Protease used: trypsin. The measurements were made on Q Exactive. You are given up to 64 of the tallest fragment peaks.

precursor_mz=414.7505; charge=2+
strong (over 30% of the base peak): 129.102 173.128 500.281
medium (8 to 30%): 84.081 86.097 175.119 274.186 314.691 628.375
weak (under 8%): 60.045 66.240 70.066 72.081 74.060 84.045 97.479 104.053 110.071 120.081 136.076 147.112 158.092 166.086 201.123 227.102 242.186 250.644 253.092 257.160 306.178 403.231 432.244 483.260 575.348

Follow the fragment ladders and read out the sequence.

Charge 2+ and m/z 414.7505 put the neutral mass of the precursor at 827.486 Da.

y series from the C-terminal end, starting value H2O + H+ (19.018):
y1 175.119: +156.101 = R
y2 274.186: +99.067 = V
y3 403.231: +129.045 = E
y4 500.281: +97.050 = P
y5 628.375: +128.094 = K
Whole peptide (MH+) minus the last y ion: 200.12 = perhaps L/I + S, or T + V (order unknown)

Result: <gap 200.12>KPEVR, incomplete where a mass is shown.

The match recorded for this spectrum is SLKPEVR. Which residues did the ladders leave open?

SL weighs 200.116, for the gap of 200.12.
Total: 827.487 Da calculated, 827.486 Da from the precursor.

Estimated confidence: 99%
Peak labels:
60.05: a1
70.07: Imm-P
72.08: Imm-V
84.05: Imm-E-H2O
84.08: Imm-K-NH3
86.10: Imm-L/I
158.09: y1-NH3
173.13: a2
175.12: y1
201.12: b2
227.10: int(PE)
242.19: int(LK)
250.64: y4(2+)
257.16: y2-NH3
274.19: y2
306.18: y5-NH3(2+)
314.69: y5(2+)
403.23: y3
500.28: y4
628.38: y5